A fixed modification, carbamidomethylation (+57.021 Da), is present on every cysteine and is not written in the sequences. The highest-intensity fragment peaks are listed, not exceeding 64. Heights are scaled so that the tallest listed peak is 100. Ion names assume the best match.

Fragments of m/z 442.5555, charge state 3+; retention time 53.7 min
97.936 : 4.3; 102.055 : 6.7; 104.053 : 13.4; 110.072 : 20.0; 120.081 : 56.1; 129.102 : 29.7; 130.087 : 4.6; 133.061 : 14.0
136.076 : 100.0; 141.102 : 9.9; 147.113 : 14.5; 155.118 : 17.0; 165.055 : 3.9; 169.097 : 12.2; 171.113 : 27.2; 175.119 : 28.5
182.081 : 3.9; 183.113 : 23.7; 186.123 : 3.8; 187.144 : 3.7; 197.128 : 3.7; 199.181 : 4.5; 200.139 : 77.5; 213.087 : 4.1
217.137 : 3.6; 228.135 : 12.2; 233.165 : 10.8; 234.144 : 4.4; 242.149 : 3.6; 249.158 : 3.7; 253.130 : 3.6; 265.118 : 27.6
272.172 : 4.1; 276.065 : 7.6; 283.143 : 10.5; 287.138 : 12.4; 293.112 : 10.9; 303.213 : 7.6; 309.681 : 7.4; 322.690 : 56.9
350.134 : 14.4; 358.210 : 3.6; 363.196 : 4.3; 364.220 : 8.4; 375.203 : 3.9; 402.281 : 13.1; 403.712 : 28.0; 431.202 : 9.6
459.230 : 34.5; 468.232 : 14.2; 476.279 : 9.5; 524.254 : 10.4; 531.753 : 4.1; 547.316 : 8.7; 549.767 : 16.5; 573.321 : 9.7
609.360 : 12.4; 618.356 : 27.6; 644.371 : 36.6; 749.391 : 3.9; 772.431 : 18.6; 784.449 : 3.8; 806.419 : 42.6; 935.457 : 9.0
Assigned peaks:
- 175.119: y1
- 303.213: y2
- 402.281: y3
- 618.356: y5
- 309.681: y5 2+
- 749.391: y6
- 375.203: y6 2+
- 806.419: y7
- 403.712: y7 2+
- 935.457: y8
- 468.232: y8 2+
- 549.767: y9 2+
- 228.135: b2
- 459.230: y8-H2O 2+
- 200.139: a2
- 363.196: a3
- 265.118: int. YE-CO
- 293.112: int. YE
- 350.134: int. YEG
- 102.055: immonium E
- 104.053: immonium M
- 136.076: immonium Y
Best candidate: NLYEGMSEVKR (very strong)
Formula: C56H92N16O19S
Theoretical neutral mass: 1324.6445 Da
Precursor mass error: +0.1 ppm
Explained intensity: 49%
Bond coverage: 8 of 10
Protein's organism: Nematostella vectensis
Precursor neutral mass: 1324.645 Da

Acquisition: Species of origin: Nematostella vectensis. The study compares proteomes, especially toxin abundances, across life stages of the sea anemone Nematostella vectensis. Unfertilized eggs (4 replicates) were re-run separately from other stages to avoid carry-over of abundant adult toxins, and one adult female sample was re-run for comparability with the earlier dataset. The proteins were cleaved with trypsin. Recorded with HCD fragmentation (instrument: Q Exactive).